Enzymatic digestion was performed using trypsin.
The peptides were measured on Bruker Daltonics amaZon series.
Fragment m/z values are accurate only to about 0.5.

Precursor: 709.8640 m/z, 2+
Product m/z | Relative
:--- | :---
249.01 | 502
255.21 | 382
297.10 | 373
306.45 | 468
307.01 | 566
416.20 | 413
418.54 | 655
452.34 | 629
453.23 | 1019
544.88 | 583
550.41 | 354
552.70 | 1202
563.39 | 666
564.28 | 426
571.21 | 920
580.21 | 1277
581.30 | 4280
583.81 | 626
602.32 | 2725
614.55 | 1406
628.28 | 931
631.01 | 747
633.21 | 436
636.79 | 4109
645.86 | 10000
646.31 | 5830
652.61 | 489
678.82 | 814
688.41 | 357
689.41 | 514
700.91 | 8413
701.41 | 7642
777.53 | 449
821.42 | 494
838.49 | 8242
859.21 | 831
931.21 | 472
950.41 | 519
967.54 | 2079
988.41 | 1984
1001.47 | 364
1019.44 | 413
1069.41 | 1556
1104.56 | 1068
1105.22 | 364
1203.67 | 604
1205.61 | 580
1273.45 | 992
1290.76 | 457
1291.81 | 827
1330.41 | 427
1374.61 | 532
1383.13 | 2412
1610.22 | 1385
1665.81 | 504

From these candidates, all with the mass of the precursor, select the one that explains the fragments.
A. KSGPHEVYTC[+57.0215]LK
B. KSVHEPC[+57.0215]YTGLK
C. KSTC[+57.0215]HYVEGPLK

Answer: B (KSVHEPC[+57.0215]YTGLK). b and y ions that find a matching peak: 6 for A, 15 for B and 8 for C.

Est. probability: 99%
Peak labels:
452.34 b4
552.70 y9^2+
580.21 b10^2+
581.30 y5 or b5
602.32 y10^2+
636.79 b11^2+ or y11-H2O^2+
645.86 y11^2+
700.91 precursor-H2O^2+
838.49 y7
950.41 y8-NH3
967.54 y8
1001.47 b8
1104.56 y9
1203.67 y10
1290.76 y11